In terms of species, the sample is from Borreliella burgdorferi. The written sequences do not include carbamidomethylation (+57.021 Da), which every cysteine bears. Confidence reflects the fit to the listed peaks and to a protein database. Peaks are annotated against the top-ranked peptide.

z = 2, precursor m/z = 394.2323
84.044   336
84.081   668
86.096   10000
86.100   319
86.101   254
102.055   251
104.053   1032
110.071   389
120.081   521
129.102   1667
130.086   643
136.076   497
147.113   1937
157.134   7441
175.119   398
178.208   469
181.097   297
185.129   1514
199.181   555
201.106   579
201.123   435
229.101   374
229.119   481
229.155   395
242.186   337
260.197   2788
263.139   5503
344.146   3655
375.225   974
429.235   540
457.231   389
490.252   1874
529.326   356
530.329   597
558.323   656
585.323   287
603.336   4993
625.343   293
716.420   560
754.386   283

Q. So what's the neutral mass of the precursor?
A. Result 786.450 Da; calc: (m/z − 1.00728) × 2.

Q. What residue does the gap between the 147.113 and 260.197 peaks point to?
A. The two peaks differ by 113.084; this matches leucine or isoleucine (L/I), residue mass 113.084.

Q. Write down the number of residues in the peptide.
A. Residue count: 7.

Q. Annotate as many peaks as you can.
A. 147.113: y1 +K | 260.197: y2 +L | 375.225: y3 +D | 490.252: y4 +N[+0.9840] | 603.336: y5 +I | 716.420: y6 +I | 185.129: b2 +AI | 129.102: y1-18 | 130.086: y1-17 | 242.186: y2-18 | 585.323: y5-18 | 157.134: a2 | 201.123: int IN[+0.9840]-28 | 229.119: int IN[+0.9840] | 344.146: int IN[+0.9840]D | 457.231: int IIN[+0.9840]D | 84.081: K-17 immonium | 86.096: L/I immonium

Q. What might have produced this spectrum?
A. AIIN[+0.9840]DLK, high

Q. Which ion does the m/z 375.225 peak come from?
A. At m/z 375.225 the ion is y3, which denotes the last 3 residues (DLK), charge 1+.

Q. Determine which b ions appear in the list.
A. b2.

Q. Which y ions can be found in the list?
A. y1, y2, y3, y4, y5 and y6.